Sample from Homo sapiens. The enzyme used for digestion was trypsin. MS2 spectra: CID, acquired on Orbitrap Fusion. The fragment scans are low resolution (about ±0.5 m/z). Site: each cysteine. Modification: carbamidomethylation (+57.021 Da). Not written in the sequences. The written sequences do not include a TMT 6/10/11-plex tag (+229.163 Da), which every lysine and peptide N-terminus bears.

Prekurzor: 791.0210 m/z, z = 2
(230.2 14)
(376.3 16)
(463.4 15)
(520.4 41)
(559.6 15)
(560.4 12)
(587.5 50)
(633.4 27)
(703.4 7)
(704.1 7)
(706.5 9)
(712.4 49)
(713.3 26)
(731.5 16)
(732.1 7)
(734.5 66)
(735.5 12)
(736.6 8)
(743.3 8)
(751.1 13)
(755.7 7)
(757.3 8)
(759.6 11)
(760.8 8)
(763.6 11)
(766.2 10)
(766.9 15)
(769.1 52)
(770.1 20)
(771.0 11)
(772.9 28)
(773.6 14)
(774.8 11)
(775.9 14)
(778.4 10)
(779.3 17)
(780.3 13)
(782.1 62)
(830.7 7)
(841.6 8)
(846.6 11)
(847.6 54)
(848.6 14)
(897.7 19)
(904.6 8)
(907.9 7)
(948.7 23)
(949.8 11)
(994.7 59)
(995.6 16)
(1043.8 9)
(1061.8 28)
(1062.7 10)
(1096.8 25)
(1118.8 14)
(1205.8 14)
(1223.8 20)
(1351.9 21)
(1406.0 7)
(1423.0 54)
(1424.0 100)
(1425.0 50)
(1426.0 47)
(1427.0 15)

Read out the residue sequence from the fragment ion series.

Precursor record: m/z 791.0210 | charge 2+ | neutral mass 1580.027 Da.

For the y series, read from the C-terminus and start from water plus a proton (19.018):
y1 376.3: +357.3 = K(+229.16)
y2 463.4: +87.1 = S
y3 520.4: +57.0 = G
y4 633.4: +113.0 = L/I
y(n) 994.7: +361.3 = a gap of unknown composition
Step from the last y ion to MH+: 586.3 = K(+229.16) with the terminal +229.16

The b series goes from the N-terminus, and its starting value is a proton (1.007):
b1 587.5: +586.5 = K(+229.16) with the terminal +229.16
b(n) 948.7: +361.2 = a gap of unknown composition
b(n) 1061.8: +113.1 = L/I
b(n) 1118.8: +57.0 = G
b(n) 1205.8: +87.0 = S
The whole peptide (MH+ - H2O) lies 357.2 above the last b ion, matching K(+229.16)

Partial sequence: K[gap 361.2]LGSK. Leu and Ile weigh the same, so both are written L.

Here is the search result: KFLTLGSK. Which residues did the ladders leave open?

FLT accounts for the 361.2 gap (calc. 361.200).
Peptide mass: 1580.027 Da (calculated).

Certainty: near certain
Fragment matches: 376.3 -> y1 | 463.4 -> y2 | 520.4 -> y3 | 559.6 -> a1 | 587.5 -> b1 | 633.4 -> y4 | 706.5 -> a2 | 734.5 -> y5 or b2 | 782.1 -> prec-H2O++ | 830.7 -> b3-NH3 | 847.6 -> y6 or b3 | 948.7 -> b4 | 949.8 -> b4 13C | 994.7 -> y7 | 995.6 -> y7 13C | 1043.8 -> b5-H2O | 1061.8 -> b5 | 1062.7 -> b5 13C | 1118.8 -> b6 | 1205.8 -> b7